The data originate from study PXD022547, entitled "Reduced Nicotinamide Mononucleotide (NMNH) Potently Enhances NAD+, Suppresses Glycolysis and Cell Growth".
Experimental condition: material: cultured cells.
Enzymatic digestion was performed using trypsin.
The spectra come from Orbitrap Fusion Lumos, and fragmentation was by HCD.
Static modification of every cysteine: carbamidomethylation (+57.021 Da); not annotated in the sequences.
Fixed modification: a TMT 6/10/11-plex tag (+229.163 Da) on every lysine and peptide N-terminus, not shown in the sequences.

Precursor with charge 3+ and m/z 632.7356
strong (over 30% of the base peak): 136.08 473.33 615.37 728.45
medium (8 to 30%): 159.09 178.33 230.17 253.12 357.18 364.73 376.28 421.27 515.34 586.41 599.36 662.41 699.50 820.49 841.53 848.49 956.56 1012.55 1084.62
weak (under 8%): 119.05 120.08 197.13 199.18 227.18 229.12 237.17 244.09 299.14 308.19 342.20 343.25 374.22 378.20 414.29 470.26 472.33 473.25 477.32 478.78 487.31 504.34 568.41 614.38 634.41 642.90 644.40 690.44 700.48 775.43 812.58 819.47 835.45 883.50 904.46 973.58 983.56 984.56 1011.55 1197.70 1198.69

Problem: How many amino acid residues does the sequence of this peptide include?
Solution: 13 residues long.

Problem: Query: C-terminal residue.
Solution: Residue: lysine (K).

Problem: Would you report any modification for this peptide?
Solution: None.

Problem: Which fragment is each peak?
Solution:
m/z 473.33: y2
m/z 728.45: b5
m/z 615.37: b4
m/z 376.28: y1
m/z 1084.62: b8
m/z 956.56: b7
m/z 586.41: y3
m/z 230.17: whole tag
m/z 841.53: b6
m/z 699.50: y4
m/z 357.18: int. LDQ
m/z 487.31: b3
m/z 244.09: int. DQ
m/z 237.17: y2++
m/z 199.18: int. IL-CO
m/z 229.12: int. LD
m/z 342.20: int. ILD
m/z 1197.70: b9
m/z 470.26: int. QILD
m/z 227.18: int. IL
m/z 374.22: b2
m/z 812.58: y5
m/z 568.41: y3-H2O

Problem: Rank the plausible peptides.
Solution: GSLQILDQLLLPK 0.99

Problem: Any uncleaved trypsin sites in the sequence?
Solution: None.

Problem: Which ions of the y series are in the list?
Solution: y1, y2, y3, y4 and y5.